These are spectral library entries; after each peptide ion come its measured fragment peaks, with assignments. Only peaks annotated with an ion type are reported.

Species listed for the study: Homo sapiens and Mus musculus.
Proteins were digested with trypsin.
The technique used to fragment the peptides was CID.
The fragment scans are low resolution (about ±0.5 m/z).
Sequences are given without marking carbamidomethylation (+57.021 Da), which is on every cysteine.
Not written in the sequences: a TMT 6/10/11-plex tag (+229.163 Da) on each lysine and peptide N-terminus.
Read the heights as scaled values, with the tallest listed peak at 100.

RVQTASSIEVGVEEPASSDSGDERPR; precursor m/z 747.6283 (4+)
272.05 12 y(2)
279.25 38 y(4)++
536.78 12 b(8)++
557.22 15 y(4)
601.41 86 b(9)++
637.47 100 y(12)++
650.88 40 b(10)++
679.47 51 b(11)++
701.85 12 y(13)++
728.96 65 b(12)++
766.28 16 y(14)++
793.45 19 b(13)++
816.01 28 y(15)++
844.45 84 y(16)++
858.30 28 b(14)++
893.95 50 y(17)++
958.46 35 y(18)++
959.73 11 b(7)
1086.33 42 b(19)++
1105.28 12 y(10)
1216.50 42 b(22)++
Confidence: 99%

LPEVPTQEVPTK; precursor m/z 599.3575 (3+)
287.58 14 y(3)++
337.12 2 y(4)++
376.21 3 y(1)
477.28 3 y(2)
562.28 73 b(8)++
564.88 5 y(8)++
574.19 100 y(3)
575.30 20 y(3) iso1
611.87 93 b(9)++
668.26 29 b(4)
669.36 8 b(4) iso1
673.47 3 y(4)
866.49 2 b(6)
1123.37 3 b(8)
1222.42 8 b(9)
1223.42 4 b(9) iso1
Confidence: 99%

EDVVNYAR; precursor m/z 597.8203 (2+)
359.09 12 b(1)
474.09 43 b(2)
475.15 10 b(2) iso1
588.91 100 parent-H2O++
672.33 13 b(4)
721.25 50 y(6)
786.32 27 b(5)
949.31 18 b(6)
1020.31 20 b(7)
Confidence: 99%

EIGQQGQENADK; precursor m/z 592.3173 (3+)
376.12 27 y(1)
491.15 74 y(2)
492.15 17 y(2) iso1
495.68 9 y(7)++
501.22 8 a(3)
550.34 69 b(8)++
562.11 21 y(3)
607.43 19 b(9)++
643.16 100 b(10)++
657.18 13 b(4)
659.28 7 y(4)-NH3
676.28 15 y(4)
785.29 19 b(5)
805.41 8 y(5)
Confidence: 99%

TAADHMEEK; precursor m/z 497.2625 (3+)
363.18 100 b(5)++
376.17 20 y(1)
377.07 3 y(1) iso1
383.22 6 y(4)++
428.73 32 b(6)++
451.80 19 y(5)++
473.23 3 b(3)
487.21 4 y(2)-H2O
491.21 65 parent-H2O+++
505.22 32 y(2)
506.28 6 y(2) iso1
557.80 16 b(8)++
588.23 50 b(4)
589.43 7 b(4) iso1
616.29 6 y(3)-H2O
634.32 67 y(3)
Confidence: 99%